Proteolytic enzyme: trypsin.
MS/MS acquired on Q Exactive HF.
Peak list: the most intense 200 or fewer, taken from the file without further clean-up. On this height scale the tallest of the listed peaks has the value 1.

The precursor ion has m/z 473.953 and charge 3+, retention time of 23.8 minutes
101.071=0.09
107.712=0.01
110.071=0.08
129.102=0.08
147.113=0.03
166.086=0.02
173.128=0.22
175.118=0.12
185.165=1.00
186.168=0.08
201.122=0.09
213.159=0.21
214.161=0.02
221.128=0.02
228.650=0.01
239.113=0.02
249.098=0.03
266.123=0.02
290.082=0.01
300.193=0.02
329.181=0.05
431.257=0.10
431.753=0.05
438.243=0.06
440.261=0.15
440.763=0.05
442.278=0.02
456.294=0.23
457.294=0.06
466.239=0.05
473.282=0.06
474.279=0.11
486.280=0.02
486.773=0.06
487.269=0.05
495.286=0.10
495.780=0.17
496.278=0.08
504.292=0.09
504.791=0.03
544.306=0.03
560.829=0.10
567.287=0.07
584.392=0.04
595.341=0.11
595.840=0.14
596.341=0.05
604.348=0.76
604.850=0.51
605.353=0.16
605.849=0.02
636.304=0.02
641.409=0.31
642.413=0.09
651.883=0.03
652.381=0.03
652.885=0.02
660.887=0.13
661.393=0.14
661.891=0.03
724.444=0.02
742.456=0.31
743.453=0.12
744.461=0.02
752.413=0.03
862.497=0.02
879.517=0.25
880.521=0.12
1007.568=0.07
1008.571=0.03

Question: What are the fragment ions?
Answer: 175.12 (y1) | 456.29 (y4) | 228.65 (y4++) | 584.39 (y5) | 641.41 (y6) | 742.46 (y7) | 879.52 (y8) | 440.26 (y8++) | 1007.57 (y9) | 504.29 (y9++) | 560.83 (y10++) | 604.35 (y11++) | 660.89 (y12++) | 213.16 (b2) | 300.19 (b3) | 724.44 (y7-H2O) | 862.50 (y8-NH3) | 431.26 (y8-H2O++) | 431.75 (y8-NH3++) | 495.29 (y9-H2O++) | 495.78 (y9-NH3++) | 595.34 (y11-H2O++) | 595.84 (y11-NH3++) | 651.88 (y12-H2O++) | 652.38 (y12-NH3++) | 185.17 (a2) | 173.13 (internal IS-CO) | 201.12 (internal IS) | 239.11 (internal HT) | 266.12 (internal QH) | 329.18 (internal SIQ) | 466.24 (internal SIQH) | 101.07 (Q immonium) | 110.07 (H immonium) | 186.17 (a2 iso1) | 214.16 (b2 iso1) | 440.76 (y8++ iso1) | 457.29 (y4 iso1) | 496.28 (y9-NH3++ iso1) | 504.79 (y9++ iso1) | 596.34 (y11-NH3++ iso1) | 604.85 (y11++ iso1) | 605.35 (y11++ iso2) | 605.85 (y11++ iso3) | 642.41 (y6 iso1) | 652.89 (y12-NH3++ iso1) | 661.39 (y12++ iso1) | 661.89 (y12++ iso2) | 743.45 (y7 iso1) | 744.46 (y7 iso2) | 880.52 (y8 iso1) | 1008.57 (y9 iso1)

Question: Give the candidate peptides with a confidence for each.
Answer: {"VISIQHTGKPAIR": "confident"}